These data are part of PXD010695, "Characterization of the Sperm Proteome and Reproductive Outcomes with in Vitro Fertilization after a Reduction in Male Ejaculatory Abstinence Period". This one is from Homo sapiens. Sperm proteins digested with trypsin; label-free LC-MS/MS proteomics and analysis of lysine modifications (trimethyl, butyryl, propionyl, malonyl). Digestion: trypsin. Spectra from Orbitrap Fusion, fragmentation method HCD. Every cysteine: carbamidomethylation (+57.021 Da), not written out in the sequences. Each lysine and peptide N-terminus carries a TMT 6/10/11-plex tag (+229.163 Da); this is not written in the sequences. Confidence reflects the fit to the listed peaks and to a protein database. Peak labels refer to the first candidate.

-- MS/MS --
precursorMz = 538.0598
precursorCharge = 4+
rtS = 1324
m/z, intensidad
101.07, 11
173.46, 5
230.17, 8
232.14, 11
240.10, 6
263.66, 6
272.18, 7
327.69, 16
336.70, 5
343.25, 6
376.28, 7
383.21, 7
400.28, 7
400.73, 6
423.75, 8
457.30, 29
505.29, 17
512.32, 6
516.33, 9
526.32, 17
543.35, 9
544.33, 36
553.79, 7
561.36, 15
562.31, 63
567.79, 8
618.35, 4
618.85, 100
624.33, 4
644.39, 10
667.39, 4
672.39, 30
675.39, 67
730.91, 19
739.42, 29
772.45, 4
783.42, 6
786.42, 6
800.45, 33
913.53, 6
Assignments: 232.14: y(2) +GR; 423.75: y(5)(2+) +KQE; 505.29: y(6)(2+) +Y; 562.31: y(7)(2+) +N; 618.85: y(8)(2+) +L; 675.39: y(9)(2+) +L; 739.42: y(10)(2+) +Q; 343.25: b(1) +L; 400.28: b(2) +G; 457.30: b(3) +G; 544.33: b(4) +S; 672.39: b(5) +Q; 800.45: b(6) +Q; 913.53: b(7) +L; 553.79: y(7)-NH3(2+); 730.91: y(10)-NH3(2+); 526.32: b(4)-H2O; 783.42: b(6)-NH3; 516.33: a(4); 644.39: a(5); 772.45: a(6); 101.07: imm Q; 230.17: intact tag
ID: LGGSQQLLNYKQEGR
Chance of being right: 99%
Formula: C88[13C]8H159N25[15N]2O28; Calculated mass: 2148.2057 Da; Mass error: +2.0 ppm; Cleavages seen: 11 of 14; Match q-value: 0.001; Taxon: Homo sapiens; Observed mass: 2148.210 Da; Specificity: one end was not made by the enzyme; Order not shown by the fragments: K11-E13, G14-R15